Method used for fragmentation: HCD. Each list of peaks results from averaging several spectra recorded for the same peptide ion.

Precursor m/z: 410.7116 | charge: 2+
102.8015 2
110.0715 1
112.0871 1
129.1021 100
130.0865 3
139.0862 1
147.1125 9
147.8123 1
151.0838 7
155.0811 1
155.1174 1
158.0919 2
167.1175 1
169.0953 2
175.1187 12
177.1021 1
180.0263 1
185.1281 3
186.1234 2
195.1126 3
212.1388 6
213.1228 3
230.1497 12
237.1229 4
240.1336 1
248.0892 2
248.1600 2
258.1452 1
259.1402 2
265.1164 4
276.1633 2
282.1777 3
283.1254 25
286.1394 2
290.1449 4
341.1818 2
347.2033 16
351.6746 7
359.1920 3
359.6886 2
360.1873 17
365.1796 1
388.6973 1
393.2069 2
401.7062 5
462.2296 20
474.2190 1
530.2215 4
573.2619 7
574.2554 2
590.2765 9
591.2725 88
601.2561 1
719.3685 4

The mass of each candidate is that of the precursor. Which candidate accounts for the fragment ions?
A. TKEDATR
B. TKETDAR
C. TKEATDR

Select A (TKEDATR).

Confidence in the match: confident, 99%
Peak assignments: 591.2725 y5 | 462.2296 y4 | 360.1873 y6^2 | 347.2033 y3 | 230.1497 b2 | 175.1187 y1 | 351.6746 y6-17^2 | 573.2619 y5-18 | 212.1388 b2-18 | 401.7062 precursor-18^2 | 719.3685 y6 | 359.1920 b3 | 213.1228 b2-17 | 574.2554 y5-18 iso1 | 158.0919 y1-17 | 259.1402 y2-17 | 276.1633 y2 | 341.1818 b3-18 | 112.0871 immonium R-17 | 240.1336 internal-KE-18 | 258.1452 internal-KE | 474.2190 b4